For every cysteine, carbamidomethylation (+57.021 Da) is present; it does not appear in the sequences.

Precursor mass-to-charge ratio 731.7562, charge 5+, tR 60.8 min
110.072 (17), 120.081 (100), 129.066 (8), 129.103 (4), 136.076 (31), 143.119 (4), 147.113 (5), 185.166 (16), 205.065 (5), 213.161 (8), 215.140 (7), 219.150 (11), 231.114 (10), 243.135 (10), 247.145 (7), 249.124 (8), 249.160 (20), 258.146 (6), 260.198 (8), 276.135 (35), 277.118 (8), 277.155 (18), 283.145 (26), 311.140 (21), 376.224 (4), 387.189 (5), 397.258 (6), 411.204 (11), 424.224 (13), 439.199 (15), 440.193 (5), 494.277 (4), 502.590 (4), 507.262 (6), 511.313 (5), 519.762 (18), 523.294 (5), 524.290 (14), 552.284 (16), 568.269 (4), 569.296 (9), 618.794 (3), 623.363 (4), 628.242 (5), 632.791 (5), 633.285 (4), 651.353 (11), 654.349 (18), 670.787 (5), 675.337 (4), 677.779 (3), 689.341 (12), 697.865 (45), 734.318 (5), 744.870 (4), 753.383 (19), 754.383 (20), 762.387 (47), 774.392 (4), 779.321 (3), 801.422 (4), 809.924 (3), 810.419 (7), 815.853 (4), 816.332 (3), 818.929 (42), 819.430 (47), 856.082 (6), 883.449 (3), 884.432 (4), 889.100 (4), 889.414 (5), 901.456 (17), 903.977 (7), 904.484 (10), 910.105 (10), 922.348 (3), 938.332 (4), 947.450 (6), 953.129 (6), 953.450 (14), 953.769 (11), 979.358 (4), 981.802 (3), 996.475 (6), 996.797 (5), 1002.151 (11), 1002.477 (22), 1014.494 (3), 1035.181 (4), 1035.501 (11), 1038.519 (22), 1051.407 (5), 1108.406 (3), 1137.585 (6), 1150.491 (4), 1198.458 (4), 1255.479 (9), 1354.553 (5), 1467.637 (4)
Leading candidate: GAFYLVFEYMDHDLM[Oxidation]GLLESGLVHFNENHIK
Probability correct: 0.50
Next best: GAFYLVFEYM[Oxidation]DHDLMGLLESGLVHFNENHIK 0.50
The fragments leave the site open.
Protein: Cyclin-dependent kinase 13 (CDK13, Q14004)
Protein positions: 785-815
Fragment assignments for the first candidate: 147.113 -> y1; 260.198 -> y2; 397.258 -> y3; 754.383 -> y6; 901.456 -> y7; 1038.519 -> y8; 519.762 -> y8++; 1137.585 -> y9; 569.296 -> y9++; 654.349 -> y11++; 697.865 -> y12++; 762.387 -> y13++; 818.929 -> y14++; 903.977 -> y16++; 910.105 -> y23+++; 1002.151 -> y25+++; 129.066 -> b2; 276.135 -> b3; 439.199 -> b4; 552.284 -> b5; 651.353 -> b6; 129.103 -> y1-H2O; 494.277 -> y4-NH3; 883.449 -> y7-H2O; 884.432 -> y7-NH3; 753.383 -> y13-H2O++; 809.924 -> y14-H2O++; 810.419 -> y14-NH3++; 411.204 -> a4; 524.290 -> a5; 185.166 -> int LV-CO; 205.065 -> int M[Oxidation]G; 213.161 -> int LV; 215.140 -> int LE-CO; 219.150 -> int VF-CO; 243.135 -> int LE; 247.145 -> int VF; 249.124 -> int FE-CO; 249.160 -> int YL-CO; 258.146 -> int SGL; 277.118 -> int FE; 277.155 -> int YL; 283.145 -> int FY-CO; 311.140 -> int FY; 376.224 -> int YLV; 387.189 -> int LESG; 424.224 -> int FYL; 523.294 -> int FYLV; 110.072 -> imm H; 120.081 -> imm F; 136.076 -> imm Y; 819.430 -> y14++ isotope; 904.484 -> y16++ isotope; 1002.477 -> y25+++ isotope

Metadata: Organism(s): Homo sapiens. Proteins were subjected to digestion with trypsin. Fragmentation by HCD.